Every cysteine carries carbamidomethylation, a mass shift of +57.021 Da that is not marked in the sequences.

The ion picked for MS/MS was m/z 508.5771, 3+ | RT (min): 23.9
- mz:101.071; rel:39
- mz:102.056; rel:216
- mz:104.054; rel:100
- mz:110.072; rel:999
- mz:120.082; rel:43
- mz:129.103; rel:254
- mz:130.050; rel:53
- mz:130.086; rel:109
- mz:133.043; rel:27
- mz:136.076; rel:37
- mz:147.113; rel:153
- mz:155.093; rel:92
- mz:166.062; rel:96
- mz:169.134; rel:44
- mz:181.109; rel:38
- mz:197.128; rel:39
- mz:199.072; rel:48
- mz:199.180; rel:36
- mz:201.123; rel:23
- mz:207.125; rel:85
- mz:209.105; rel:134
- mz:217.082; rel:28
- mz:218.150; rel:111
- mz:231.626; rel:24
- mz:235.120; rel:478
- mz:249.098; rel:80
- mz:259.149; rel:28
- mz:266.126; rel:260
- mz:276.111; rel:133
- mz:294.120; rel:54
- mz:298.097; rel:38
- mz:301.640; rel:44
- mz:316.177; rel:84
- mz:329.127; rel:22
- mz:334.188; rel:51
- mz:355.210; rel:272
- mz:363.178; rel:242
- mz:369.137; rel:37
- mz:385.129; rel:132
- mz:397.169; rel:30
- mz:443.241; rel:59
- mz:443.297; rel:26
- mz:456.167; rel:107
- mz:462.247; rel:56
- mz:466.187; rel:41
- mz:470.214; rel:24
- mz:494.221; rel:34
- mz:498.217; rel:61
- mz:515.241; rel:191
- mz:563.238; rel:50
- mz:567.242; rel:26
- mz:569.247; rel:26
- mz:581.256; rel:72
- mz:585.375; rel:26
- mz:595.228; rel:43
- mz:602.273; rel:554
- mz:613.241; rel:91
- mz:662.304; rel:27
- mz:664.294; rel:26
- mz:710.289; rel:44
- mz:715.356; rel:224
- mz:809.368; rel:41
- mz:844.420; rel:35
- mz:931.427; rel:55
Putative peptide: VPHQMSELSCHAK
ID confidence: firm
PTMs: only the fixed ones | Mass error: +4.9 ppm | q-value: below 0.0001 | Measured neutral mass: 1522.709 Da
Fragment ions: y(1) +K 147.113 | y(2) +A 218.150 | y(3) +H 355.210 | y(4) +C 515.241 | y(5) +S 602.273 | y(5)²⁺ 301.640 | y(6) +L 715.356 | y(8) +SE 931.427 | y(11)²⁺ +HQM 664.294 | b(2) +VP 197.128 | b(3) +H 334.188 | b(4) +Q 462.247 | b(4)²⁺ 231.626 | b(7) +MSE 809.368 | y(1)-H2O 129.103 | y(1)-NH3 130.086 | y(2)-NH3 201.123 | y(4)-NH3 498.217 | b(3)-H2O 316.177 | b(6)-H2O 662.304 | a(2) 169.134 | internal-HA-CO 181.109 | internal-SE-H2O 199.072 | internal-PH-CO 207.125 | internal-HA 209.105 | internal-SE 217.082 | internal-PH 235.120 | internal-HQ 266.126 | internal-CH 298.097 | internal-PHQ 363.178 | internal-CHA 369.137 | internal-SCH 385.129 | internal-HQM 397.169 | internal-SCHA 456.167 | internal-PHQM 494.221 | internal-PHQMSE 710.289 | imm(Q) 101.071 | imm(E) 102.056 | imm(M) 104.054 | imm(H) 110.072 | imm(C(cam)) 133.043

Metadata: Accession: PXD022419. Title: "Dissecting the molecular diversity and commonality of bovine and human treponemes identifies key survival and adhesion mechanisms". Conditions of this sample: material: cell pellet. The protease used was trypsin. Recorded on Q Exactive.